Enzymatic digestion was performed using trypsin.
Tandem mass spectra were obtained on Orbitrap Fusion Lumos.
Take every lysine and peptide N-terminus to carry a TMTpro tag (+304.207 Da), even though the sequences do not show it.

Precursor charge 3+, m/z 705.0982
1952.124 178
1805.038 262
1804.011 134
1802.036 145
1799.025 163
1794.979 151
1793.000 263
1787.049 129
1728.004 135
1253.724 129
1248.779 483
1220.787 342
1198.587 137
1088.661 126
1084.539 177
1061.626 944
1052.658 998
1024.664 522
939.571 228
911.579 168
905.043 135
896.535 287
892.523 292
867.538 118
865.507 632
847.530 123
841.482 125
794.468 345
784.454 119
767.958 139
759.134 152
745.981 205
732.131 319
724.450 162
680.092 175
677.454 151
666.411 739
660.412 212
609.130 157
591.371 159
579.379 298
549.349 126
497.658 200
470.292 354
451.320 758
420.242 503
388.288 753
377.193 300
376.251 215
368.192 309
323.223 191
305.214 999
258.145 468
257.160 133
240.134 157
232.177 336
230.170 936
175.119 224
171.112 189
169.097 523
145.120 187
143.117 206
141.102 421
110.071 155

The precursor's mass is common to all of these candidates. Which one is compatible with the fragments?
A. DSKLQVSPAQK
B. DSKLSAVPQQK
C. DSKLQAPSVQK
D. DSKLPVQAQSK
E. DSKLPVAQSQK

The answer is E, DSKLPVAQSQK.

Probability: 99%
Peaks accounted for: 451.320 is y1; 579.379 is y2; 666.411 is y3; 794.468 is y4; 865.507 is y5; 1061.626 is y7; 847.530 is y10^2; 420.242 is b1; 939.571 is b3; 470.292 is b3^2; 1052.658 is b4; 1248.779 is b6; 660.412 is b7^2; 767.958 is b9^2; 911.579 is a3; 1024.664 is a4; 1220.787 is a6; 305.214 is cleaved tag